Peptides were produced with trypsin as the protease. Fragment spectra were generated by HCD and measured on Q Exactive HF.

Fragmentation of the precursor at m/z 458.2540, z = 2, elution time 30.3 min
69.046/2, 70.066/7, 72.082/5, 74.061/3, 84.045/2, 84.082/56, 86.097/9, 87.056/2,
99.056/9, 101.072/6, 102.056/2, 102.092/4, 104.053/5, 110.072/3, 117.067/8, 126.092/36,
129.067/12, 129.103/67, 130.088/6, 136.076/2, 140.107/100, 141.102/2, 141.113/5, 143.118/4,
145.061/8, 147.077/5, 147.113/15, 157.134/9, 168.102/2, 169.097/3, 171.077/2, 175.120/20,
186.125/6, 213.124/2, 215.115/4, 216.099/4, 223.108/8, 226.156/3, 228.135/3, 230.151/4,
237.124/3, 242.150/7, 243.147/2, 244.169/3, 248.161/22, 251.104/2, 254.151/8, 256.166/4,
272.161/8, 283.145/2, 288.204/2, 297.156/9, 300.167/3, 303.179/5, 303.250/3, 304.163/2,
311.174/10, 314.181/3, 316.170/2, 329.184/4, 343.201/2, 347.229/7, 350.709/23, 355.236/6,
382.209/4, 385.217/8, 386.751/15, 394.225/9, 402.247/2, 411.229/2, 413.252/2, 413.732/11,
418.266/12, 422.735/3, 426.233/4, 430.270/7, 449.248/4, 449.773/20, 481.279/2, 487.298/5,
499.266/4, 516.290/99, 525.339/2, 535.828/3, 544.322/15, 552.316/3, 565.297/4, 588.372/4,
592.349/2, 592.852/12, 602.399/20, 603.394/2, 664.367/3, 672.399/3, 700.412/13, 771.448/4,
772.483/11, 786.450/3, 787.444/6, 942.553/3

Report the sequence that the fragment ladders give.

The precursor's neutral mass is 914.493 Da, given m/z 458.2540 and charge 2+.

y series from the C-terminal end, starting value H2O + H+ (19.018):
y1 175.120: +156.102 = R
y2 288.204: +113.084 = L/I
y3 402.247: +114.043 = N
y? 516.290: +114.043 = a gap consistent with N, or G + G
y? 700.412: +184.122 = a gap consistent with A + L/I
y? 787.444: +87.032 = S
How far from the last y ion to MH+? 128.06 = a gap consistent with Q, or A + G

b ladder from the N-terminus, baseline proton = 1.007:
b? 129.067: +128.060 = a gap consistent with Q, or A + G
b? 216.099: +87.032 = S

That gives [128.060]S[184.122][114.043]NLR; these steps do not settle the rest. Each L may be isoleucine.

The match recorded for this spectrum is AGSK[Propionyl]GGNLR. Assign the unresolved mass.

AG accounts for the 128.060 gap (calc. 128.059).
K[Propionyl] accounts for the 184.122 gap (calc. 184.121).
GG accounts for the 114.043 gap (calc. 114.043).
Its calculated mass is 914.493 Da, and the precursor gives 914.493.

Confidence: highly likely
Labelled peaks:
  175.120 y1
  288.204 y2
  402.247 y3
  516.290 y5
  700.412 y6
  350.709 y6 2+
  787.444 y7
  394.225 y7 2+
  422.735 y8 2+
  129.067 b2
  216.099 b3
  385.217 y3-NH3
  499.266 y5-NH3
  413.732 y8-H2O 2+
  382.209 b4-H2O
  101.072 a2
  449.248 p-H2O 2+
  311.174 internal GSK[Propionyl]-H2O
  329.184 internal GSK[Propionyl]
  86.097 imm. L/I
  87.056 imm. N